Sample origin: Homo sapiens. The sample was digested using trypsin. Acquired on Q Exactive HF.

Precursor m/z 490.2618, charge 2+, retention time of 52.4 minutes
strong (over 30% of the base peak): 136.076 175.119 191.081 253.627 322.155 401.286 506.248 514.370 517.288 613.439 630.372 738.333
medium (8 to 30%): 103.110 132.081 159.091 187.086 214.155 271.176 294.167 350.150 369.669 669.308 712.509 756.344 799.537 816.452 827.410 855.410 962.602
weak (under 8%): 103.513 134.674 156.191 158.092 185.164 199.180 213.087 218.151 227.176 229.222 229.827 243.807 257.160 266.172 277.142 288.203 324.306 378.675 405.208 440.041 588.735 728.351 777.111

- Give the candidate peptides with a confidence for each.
  * WYREGLR (0.85)

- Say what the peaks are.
  136.076 -> imm Y, 158.092 -> y1-NH3, 159.091 -> imm W, 175.119 -> y1, 271.176 -> y2-NH3, 288.203 -> y2, 322.155 -> a2, 350.150 -> b2, 506.248 -> b3, 630.372 -> y5
Probable co-eluting peptide: RHPDYSVVLLLR [z=3] - 294.167 -> b2, 401.286 -> y3, 514.370 -> y4, 613.439 -> y5, 669.308 -> b5, 712.509 -> y6, 756.344 -> b6, 799.537 -> y7, 855.410 -> b7, 962.602 -> y8